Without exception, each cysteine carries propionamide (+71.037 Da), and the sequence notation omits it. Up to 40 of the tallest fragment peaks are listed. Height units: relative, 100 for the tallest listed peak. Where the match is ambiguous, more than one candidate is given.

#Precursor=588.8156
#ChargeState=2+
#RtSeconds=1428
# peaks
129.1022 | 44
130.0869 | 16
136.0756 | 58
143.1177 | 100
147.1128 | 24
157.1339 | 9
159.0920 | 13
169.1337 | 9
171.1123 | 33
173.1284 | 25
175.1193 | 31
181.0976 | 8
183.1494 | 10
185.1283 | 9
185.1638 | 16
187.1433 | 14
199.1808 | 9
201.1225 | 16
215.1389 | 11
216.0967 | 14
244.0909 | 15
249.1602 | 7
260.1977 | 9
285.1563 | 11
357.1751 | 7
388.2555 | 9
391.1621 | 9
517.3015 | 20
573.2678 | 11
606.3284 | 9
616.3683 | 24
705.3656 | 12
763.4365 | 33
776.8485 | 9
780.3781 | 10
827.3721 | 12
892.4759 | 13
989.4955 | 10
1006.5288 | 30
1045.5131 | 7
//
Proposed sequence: AVNEFVEQLK, very high, 99%
Theoretical neutral mass: 1175.6186 Da | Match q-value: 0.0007 | Species: Mus musculus | Cleavage: one end was not made by the enzyme | Order not fixed by the main ion series: A1-V2
Assignments:
129.1022 → y1-18
130.0869 → y1-17
143.1177 → a2
147.1128 → y1
171.1123 → b2
216.0967 → NE-28 internal
244.0909 → NE internal
260.1977 → y2
285.1563 → b3
357.1751 → VEQ internal
388.2555 → y3
391.1621 → NEF internal
517.3015 → y4
616.3683 → y5
763.4365 → y6
892.4759 → y7
989.4955 → y8-17
1006.5288 → y8

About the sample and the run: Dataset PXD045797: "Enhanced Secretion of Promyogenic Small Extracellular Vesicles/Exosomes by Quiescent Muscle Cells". The sample under study is from Mus musculus. Sample conditions: strain: C2C12A2 myoblast subclone; material: small extracellular vesicles (exosomes) from culture supernatant; extract: ultracentrifugation exosome pellet, SDS-PAGE in-gel trypsin digest. Proteins were digested with trypsin. Data were collected with HCD fragmentation on Orbitrap Exploris 240.